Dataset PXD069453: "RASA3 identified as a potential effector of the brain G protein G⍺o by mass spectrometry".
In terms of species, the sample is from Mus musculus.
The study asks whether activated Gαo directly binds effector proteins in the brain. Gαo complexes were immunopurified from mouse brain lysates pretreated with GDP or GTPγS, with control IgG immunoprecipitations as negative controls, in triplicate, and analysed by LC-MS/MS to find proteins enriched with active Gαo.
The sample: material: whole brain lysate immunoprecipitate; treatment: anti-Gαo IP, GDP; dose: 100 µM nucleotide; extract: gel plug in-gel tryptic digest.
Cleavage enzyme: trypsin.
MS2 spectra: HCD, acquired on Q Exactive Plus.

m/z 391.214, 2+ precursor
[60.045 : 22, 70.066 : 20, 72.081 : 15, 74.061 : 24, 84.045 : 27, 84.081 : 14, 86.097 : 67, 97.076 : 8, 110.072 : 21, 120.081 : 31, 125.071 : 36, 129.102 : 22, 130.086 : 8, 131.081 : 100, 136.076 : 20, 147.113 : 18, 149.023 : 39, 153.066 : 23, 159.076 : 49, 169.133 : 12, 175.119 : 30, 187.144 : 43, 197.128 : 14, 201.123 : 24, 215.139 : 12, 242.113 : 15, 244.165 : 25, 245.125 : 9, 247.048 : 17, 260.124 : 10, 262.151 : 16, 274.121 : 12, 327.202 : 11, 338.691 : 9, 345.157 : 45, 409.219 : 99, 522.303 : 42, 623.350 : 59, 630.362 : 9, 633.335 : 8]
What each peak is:
175.119,y1 +R
262.151,y2 +S
409.219,y3 +F
522.303,y4 +L
623.350,y5 +T
159.076,b2 +SA
260.124,b3 +T
245.125,y2-NH3
338.691,y6-H2O++
242.113,b3-H2O
60.045,a1
131.081,a2
187.144,int TL-CO
197.128,int TL-H2O
215.139,int TL
74.061,imm(T)
86.097,imm(L/I)
120.081,imm(F)
Best match: SATLFSR
Posterior probability: 0.99
Formula: C34H56N10O11
Calculated mass: 780.4130 Da
Intensity explained: 60%
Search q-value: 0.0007
From protein: ATP-citrate synthase (Acly, Q91V92)
Species: Mus musculus
Observed mass: 780.413 Da
Order not fixed by the main ion series: S1-A2